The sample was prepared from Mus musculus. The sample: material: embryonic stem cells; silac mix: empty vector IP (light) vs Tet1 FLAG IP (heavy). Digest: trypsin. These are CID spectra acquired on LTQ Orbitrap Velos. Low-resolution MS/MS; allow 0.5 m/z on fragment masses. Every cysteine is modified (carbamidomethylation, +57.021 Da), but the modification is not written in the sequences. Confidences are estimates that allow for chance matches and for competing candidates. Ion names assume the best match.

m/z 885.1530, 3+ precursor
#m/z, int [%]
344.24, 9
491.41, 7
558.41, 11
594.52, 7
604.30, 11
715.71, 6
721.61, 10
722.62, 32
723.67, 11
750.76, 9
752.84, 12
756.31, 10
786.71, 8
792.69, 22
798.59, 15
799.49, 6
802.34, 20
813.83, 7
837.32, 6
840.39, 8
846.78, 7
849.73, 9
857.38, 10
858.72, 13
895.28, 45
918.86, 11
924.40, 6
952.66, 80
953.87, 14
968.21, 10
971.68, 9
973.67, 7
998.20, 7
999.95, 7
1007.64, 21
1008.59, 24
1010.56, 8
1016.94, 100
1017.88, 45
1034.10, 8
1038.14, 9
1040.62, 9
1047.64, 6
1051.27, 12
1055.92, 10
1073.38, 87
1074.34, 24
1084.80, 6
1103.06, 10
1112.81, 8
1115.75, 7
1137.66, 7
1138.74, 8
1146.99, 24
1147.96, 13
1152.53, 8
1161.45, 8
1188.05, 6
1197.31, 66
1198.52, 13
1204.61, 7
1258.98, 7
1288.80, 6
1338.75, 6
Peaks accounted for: [(344.24, "b3-H2O+"), (491.41, "b4-H2O+"), (558.41, "y9++"), (594.52, "a5+"), (722.62, "y6+"), (723.67, "y6+ isotope"), (750.76, "b6+"), (752.84, "y12++"), (798.59, "y20+++"), (802.34, "y13++"), (858.72, "y7+"), (895.28, "y15++"), (952.66, "y16++"), (1007.64, "y17-H2O++"), (1016.94, "y17++"), (1073.38, "y18++"), (1115.75, "y9+"), (1146.99, "y19++"), (1197.31, "y20++")]
Possible peptides:
1. FLTFLQDGEVQFLQEK[Label:13C(6)15N(2)]PAQQLR[Label:13C(6)15N(4)] | secure
Mods: a heavy SILAC label on K16 and a heavy SILAC label on R22
Elemental formula: C109[13C]12H187N25[15N]6O35
Explained intensity: 56%
Order not shown by the fragments: F1-L2, G8-E9, Q11-L13, Q14-E15, P17-R22